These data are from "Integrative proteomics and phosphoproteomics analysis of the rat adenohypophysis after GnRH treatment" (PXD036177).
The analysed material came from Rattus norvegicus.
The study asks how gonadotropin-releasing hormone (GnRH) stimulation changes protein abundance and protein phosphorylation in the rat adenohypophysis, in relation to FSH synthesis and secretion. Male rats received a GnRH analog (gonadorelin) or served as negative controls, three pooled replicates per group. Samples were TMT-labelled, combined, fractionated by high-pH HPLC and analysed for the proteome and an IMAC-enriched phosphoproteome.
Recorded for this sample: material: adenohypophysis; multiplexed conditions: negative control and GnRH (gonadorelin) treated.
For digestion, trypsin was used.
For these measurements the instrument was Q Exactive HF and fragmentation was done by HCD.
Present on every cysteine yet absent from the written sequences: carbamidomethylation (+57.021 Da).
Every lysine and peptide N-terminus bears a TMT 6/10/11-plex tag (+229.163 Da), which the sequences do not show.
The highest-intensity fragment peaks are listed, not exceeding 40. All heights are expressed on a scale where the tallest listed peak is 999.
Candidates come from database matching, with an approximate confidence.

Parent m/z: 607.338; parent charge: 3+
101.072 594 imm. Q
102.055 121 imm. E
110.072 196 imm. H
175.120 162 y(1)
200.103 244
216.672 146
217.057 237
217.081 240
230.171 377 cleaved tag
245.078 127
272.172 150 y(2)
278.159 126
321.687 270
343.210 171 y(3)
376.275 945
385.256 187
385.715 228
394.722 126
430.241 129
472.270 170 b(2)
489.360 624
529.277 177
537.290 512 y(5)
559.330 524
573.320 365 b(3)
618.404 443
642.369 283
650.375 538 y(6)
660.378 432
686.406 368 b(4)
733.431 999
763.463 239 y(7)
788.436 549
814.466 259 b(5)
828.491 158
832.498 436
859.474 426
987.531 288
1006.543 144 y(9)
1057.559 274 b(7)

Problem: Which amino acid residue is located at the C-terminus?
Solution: Arginine (R)

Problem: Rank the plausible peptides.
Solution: NQTLQNEILGHAPR
How sure: high
Lower-ranked matches: none in contention
Likely interfering peptide: VTETQAQVDELK, charge 3, m/z 607.01; its peaks: 376.275 = y(1); 489.360 = y(2); 559.330 = b(3); 618.404 = y(3); 660.378 = b(4); 733.431 = y(4); 788.436 = b(5); 832.498 = y(5); 859.474 = b(6); 987.531 = b(7)